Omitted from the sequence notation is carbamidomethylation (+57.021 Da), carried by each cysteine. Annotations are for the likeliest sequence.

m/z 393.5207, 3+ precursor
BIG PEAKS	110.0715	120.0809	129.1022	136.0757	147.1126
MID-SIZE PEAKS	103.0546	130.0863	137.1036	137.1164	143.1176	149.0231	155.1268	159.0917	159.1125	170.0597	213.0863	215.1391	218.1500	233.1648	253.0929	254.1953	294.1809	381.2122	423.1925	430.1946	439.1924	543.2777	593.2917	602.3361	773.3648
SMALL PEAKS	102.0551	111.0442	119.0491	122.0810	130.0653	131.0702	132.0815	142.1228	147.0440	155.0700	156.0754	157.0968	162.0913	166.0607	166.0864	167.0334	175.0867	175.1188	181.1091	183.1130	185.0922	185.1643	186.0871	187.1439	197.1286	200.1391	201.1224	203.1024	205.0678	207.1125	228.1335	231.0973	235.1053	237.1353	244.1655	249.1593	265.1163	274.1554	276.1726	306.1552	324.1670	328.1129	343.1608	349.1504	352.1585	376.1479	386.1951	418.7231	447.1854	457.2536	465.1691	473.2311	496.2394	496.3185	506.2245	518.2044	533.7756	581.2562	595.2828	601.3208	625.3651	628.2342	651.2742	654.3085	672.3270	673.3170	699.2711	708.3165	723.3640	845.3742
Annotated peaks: 110.0715 immonium H, 120.0809 immonium F, 129.1022 y_1-H2O, 130.0863 y_1-NH3, 136.0757 immonium Y, 147.1126 y_1, 185.0922 int. DP-CO, 200.1391 y_2-H2O, 201.1224 y_2-NH3, 207.1125 a_2, 213.0863 int. DP, 218.1500 y_2, 235.1053 b_2, 237.1353 int. VH, 253.0929 int. HD, 306.1552 int. SVH-H2O, 324.1670 int. SVH, 328.1129 int. DPD, 352.1585 int. VHD, 376.1479 int. PDY, 381.2122 y_3, 423.1925 y_7++, 439.1924 int. SVHD, 447.1854 int. PDYA, 465.1691 int. HDPD, 496.2394 y_4, 593.2917 y_5, 708.3165 y_6, 845.3742 y_7
Assignment: FSVHDPDYAK (0.99)
PTMs: none
Chemical formula: C54H75N13O17
Protein match: Cytochrome P450 4Z1 (CYP4Z1, Q86W10)
Position in protein: 91-100
Protein's organism: Homo sapiens
Observed mass: 1177.540 Da

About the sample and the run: The sample derives from Homo sapiens. Sample details: material: breast tumour tissue (FFPE) spiked with super-SILAC mix. These are HCD spectra.